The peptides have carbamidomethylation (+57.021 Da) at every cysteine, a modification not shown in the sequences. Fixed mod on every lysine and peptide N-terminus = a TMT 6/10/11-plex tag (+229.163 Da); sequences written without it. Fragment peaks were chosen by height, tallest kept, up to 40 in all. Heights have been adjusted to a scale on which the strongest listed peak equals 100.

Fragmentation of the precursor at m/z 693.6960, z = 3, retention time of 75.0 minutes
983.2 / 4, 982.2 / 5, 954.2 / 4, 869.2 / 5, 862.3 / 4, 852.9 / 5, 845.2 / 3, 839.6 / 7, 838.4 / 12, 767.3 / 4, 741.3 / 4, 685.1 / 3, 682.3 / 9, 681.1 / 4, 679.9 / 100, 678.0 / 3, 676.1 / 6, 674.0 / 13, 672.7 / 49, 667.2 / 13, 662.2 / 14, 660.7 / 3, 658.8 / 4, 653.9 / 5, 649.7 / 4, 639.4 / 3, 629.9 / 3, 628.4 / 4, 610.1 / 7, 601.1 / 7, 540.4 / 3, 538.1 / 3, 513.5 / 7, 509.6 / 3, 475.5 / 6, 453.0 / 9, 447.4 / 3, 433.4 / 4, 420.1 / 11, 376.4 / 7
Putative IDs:
  YM[+15.9949]EEAIMQPLDHK (probable)
  YMEEAIM[+15.9949]QPLDHK (unlikely)
Molecular formula: C86[13C]8H149N19[15N]2O27S2
Theoretical neutral mass: 2078.0582 Da
Mass error: +3.8 ppm
Share of listed intensity explained: 14%
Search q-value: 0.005
Fragment matches (best match): 376.4 y1 | 513.5 y2 | 628.4 y3 | 741.3 y4 | 838.4 y5 | 420.1 y5^2 | 839.6 y5 13C

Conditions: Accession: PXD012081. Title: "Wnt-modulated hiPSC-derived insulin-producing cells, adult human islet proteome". Sample from Homo sapiens. Sample details: run type: fraction series; material: hiPSC-derived pancreatic endocrine cells and adult pancreatic islets (mixed in TMT pool); extract: basic pH reversed-phase peptide fraction. Proteins were subjected to digestion with trypsin. Instrument used: Orbitrap Fusion. Fragmentation used: CID. Fragment tolerance: 0.5 m/z.